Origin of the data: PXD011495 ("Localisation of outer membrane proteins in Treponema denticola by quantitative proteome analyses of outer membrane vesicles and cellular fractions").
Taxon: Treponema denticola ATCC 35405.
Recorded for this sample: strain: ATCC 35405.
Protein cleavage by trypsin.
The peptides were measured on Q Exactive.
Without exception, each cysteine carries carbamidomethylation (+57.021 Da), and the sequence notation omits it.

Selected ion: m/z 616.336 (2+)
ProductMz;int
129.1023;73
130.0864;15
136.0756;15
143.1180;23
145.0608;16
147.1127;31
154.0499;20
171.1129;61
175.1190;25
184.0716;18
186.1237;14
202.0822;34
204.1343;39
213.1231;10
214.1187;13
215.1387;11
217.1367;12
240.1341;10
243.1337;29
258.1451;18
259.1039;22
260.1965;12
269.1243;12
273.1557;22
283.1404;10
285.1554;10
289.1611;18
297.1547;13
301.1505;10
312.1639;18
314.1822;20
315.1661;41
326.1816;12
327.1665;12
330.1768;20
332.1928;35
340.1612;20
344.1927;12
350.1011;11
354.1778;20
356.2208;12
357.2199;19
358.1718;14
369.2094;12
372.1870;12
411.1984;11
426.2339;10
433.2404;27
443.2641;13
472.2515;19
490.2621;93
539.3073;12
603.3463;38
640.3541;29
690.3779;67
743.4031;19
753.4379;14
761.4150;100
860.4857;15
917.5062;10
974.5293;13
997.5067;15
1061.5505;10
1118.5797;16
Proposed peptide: LGSGGVASIGTQGK - 0.99
Mods: none
Formula: C51H90N16O19
Bond coverage: 13 of 13
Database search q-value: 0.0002
Order taken from the database: none
Ion assignments: y1 at 147.1127; y2 at 204.1343; y3 at 332.1928; y4 at 433.2404; y5 at 490.2621; y6 at 603.3463; y7 at 690.3779; y8 at 761.4150; y9 at 860.4857; y10 at 917.5062; y11 at 974.5293; y12 at 1061.5505; y13 at 1118.5797; b2 at 171.1129; b3 at 258.1451; b4 at 315.1661; b5 at 372.1870; y1-H2O at 129.1023; y1-NH3 at 130.0864; y2-H2O at 186.1237; y3-H2O at 314.1822; y5-H2O at 472.2515; y8-H2O at 743.4031; b3-H2O at 240.1341; b4-H2O at 297.1547; b5-H2O at 354.1778; a2 at 143.1180; a5 at 344.1927; GS internal at 145.0608; GSG-H2O internal at 184.0716; GSG internal at 202.0822; GGV internal at 214.1187; GSGG internal at 259.1039; GGVA internal at 285.1554; SGGV internal at 301.1505